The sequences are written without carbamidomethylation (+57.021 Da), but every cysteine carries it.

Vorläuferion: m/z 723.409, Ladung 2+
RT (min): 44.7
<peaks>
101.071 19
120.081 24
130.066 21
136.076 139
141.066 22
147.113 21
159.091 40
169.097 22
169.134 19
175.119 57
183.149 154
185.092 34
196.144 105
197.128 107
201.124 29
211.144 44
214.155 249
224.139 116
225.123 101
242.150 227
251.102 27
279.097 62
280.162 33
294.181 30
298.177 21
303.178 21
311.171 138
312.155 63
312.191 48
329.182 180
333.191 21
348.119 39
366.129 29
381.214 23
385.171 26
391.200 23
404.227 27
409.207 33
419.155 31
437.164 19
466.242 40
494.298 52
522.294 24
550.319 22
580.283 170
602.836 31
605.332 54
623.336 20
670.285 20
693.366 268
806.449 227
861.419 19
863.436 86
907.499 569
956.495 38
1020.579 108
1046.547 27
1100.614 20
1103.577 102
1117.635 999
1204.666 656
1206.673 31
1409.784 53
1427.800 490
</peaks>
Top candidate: QLSPITLLNYQR
Chance of being right: 99%
Calculated mass: 1444.8038 Da | Explained intensity: 74% | Bonds covered: 10 of 11 | Observed mass: 1444.803 Da
Ions assigned:
m/z 101.071: a1
m/z 136.076: Y immonium
m/z 175.119: y1
m/z 183.149: internal-PI-CO
m/z 185.092: internal-SP
m/z 201.124: internal-LS
m/z 211.144: internal-PI
m/z 214.155: a2
m/z 224.139: b2-H2O
m/z 225.123: b2-NH3
m/z 242.150: b2
m/z 294.181: internal-PIT-H2O
m/z 298.177: internal-LSP
m/z 303.178: y2
m/z 311.171: b3-H2O
m/z 312.155: b3-NH3
m/z 312.191: internal-PIT
m/z 329.182: b3
m/z 391.200: internal-LNY
m/z 409.207: b4-NH3
m/z 466.242: y3
m/z 522.294: b5-NH3
m/z 550.319: y9-H2O 2+
m/z 580.283: y4
m/z 602.836: y10 2+
m/z 623.336: b6-NH3
m/z 693.366: y5
m/z 806.449: y6
m/z 907.499: y7
m/z 1020.579: y8
m/z 1100.614: y9-NH3
m/z 1117.635: y9
m/z 1204.666: y10

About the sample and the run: The proteins had been digested by trypsin. The instrument used was Q Exactive Plus.